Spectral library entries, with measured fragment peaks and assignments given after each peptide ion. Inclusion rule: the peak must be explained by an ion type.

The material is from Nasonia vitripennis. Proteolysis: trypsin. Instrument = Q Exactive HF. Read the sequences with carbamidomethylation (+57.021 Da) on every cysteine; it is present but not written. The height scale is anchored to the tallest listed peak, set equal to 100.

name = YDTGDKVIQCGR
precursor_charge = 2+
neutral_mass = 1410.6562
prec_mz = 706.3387
mz|Abund|Annotation
101.071|9|imm(Q)
136.075|30|imm(Y)
175.118|21|y_1
232.138|10|y_2
251.100|9|a_2
279.098|27|b_2
392.164|13|y_3
430.734|11|y_7++
516.765|15|y_9++
520.222|38|y_4
552.185|9|b_5
567.289|100|y_10++
616.279|11|y_5-NH3
624.802|23|y_11++
633.312|69|y_5
697.334|23|p-H2O++
732.378|55|y_6
779.352|18|b_7
860.474|20|y_7
892.438|7|b_8
1032.518|16|y_9
$$$$
Chance of being right: 99%

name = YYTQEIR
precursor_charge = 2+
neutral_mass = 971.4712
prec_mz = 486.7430
mz|Abund|Annotation
74.060|4|imm(T)
84.045|6|imm(E-H2O)
86.097|34|imm(L/I)
101.071|6|imm(Q)
102.055|10|imm(E)
136.075|100|imm(Y)
175.119|19|y_1
288.202|26|y_2
299.138|45|a_2
327.132|6|b_2
396.205|4|y_6-H2O++
417.244|6|y_3
477.743|7|p-H2O++
545.304|9|y_4
646.351|49|y_5
809.404|10|y_6
$$$$
Chance of being right: 99%

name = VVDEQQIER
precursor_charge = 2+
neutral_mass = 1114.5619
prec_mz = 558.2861
mz|Abund|Annotation
84.045|8|imm(E-H2O)
86.097|48|imm(L/I)
101.071|8|imm(Q)
102.055|8|imm(E)
171.149|100|a_2
175.119|31|y_1
199.144|33|b_2
304.159|8|y_2
314.170|9|b_3
417.243|8|y_3
545.302|12|y_4
673.363|14|y_5
802.402|19|y_6
917.430|93|y_7
1016.499|12|y_8
$$$$
Chance of being right: 99%

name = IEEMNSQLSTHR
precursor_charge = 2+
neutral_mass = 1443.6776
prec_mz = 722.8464
mz|Abund|Annotation
110.071|18|imm(H)
175.119|79|y_1
215.138|70|a_2
243.133|100|b_2
259.092|19|int(EE)
312.176|19|y_2
372.175|73|b_3
413.222|19|y_3
500.257|62|y_4
593.265|17|y_10-NH3++
601.781|23|y_10++
613.345|44|y_5
657.294|20|y_11-H2O++
657.799|21|y_11-H2O++ M+1
666.300|21|y_11++
714.335|26|p-NH3++
741.403|33|y_6
828.429|77|y_7
942.474|78|y_8
1073.514|54|y_9
1202.557|62|y_10
$$$$
Chance of being right: 99%

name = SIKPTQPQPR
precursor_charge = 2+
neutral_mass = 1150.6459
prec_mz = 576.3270
mz|Abund|Annotation
84.081|22|imm(K-NH3)
86.097|9|imm(L/I)
173.128|20|a_2
175.119|11|y_1
201.123|6|b_2
272.172|6|y_2
412.226|6|y_7++
467.761|4|y_8-NH3++
476.271|32|y_8++
497.284|10|y_4
726.392|4|y_6
823.441|100|y_7
951.538|6|y_8
$$$$
Chance of being right: 90%

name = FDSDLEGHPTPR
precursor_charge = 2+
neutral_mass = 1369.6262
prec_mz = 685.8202
mz|Abund|Annotation
110.071|23|imm(H)
120.081|38|imm(F)
175.119|18|y_1
235.107|18|a_2
263.102|30|b_2
272.171|22|y_2
318.091|9|int(DSD)
332.678|6|y_6++
350.131|6|b_3
373.218|8|y_3
452.260|12|y_4-H2O
453.743|10|y_8++
465.159|20|b_4
470.271|100|y_4
550.244|7|b_10++
554.772|34|y_10++
607.333|23|y_5
612.289|13|y_11++
664.351|58|y_6
676.815|13|p-H2O++
775.385|6|y_7-H2O
793.393|46|y_7
873.375|21|a_8
901.366|23|b_8
906.478|20|y_8
1021.500|13|y_9
1108.534|22|y_10
1223.551|8|y_11
$$$$
Chance of being right: 99%